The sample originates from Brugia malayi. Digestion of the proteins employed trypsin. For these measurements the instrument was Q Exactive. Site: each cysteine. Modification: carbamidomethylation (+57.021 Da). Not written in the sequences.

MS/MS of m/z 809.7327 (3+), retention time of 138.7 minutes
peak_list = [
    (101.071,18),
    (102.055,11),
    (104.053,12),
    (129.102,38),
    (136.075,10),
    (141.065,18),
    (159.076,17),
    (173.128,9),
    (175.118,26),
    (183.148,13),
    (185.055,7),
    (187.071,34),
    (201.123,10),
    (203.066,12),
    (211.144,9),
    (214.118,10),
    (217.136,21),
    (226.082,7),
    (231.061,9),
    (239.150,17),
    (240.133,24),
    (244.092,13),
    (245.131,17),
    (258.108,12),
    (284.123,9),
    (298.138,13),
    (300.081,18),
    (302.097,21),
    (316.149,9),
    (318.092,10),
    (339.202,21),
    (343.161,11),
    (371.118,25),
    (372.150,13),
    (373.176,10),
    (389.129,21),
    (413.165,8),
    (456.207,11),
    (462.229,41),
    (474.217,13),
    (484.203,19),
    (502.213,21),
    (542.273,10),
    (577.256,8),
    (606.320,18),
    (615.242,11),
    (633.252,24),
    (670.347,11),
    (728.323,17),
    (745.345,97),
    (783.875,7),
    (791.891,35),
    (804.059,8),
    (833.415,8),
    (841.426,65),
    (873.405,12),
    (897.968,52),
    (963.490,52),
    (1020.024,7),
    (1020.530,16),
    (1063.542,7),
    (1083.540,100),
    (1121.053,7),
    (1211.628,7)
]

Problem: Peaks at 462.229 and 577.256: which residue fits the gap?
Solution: A difference of 115.027 is observed; it matches aspartate (D), residue mass 115.027.

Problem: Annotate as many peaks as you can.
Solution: 101.071 is imm. Q; 102.055 is imm. E; 104.053 is imm. M; 159.076 is a2; 173.128 is int(SL-CO); 175.118 is y1; 183.148 is int(PL-CO); 185.055 is int(DS-H2O); 187.071 is b2; 201.123 is int(SL); 203.066 is int(DS); 211.144 is int(PL); 214.118 is int(VN); 217.136 is int(LM-CO); 226.082 is int(NE-H2O); 231.061 is int(DD); 244.092 is int(NE); 245.131 is int(LM); 258.108 is int(EQ); 284.123 is int(PAD); 298.138 is int(DSL-H2O); 300.081 is int(DDS-H2O); 302.097 is b3; 316.149 is int(DSL); 318.092 is int(DDS); 339.202 is int(PLQ); 343.161 is int(VNE); 371.118 is b4-H2O; 372.150 is int(NEQ); 373.176 is y7++; 389.129 is b4; 462.229 is y4; 474.217 is a5; 484.203 is b5-H2O; 502.213 is b5; 542.273 is y10++; 577.256 is y5; 606.320 is y11++; 615.242 is b6-H2O; 633.252 is b6; 670.347 is y12++; 728.323 is b7-H2O; 745.345 is y7; 791.891 is y14++; 804.059 is precursor-NH3+++; 833.415 is b15-NH3++; 841.426 is y15++; 873.405 is y8; 897.968 is y16++; 963.490 is y17++; 1020.024 is y18++; 1020.530 is y18++ M+1; 1063.542 is y19++; 1083.540 is y10; 1121.053 is y20++; 1211.628 is y11

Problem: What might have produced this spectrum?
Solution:
#1 ADDSLMIVNEQKPLQPADSAER - secure

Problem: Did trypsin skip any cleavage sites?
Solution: No, none.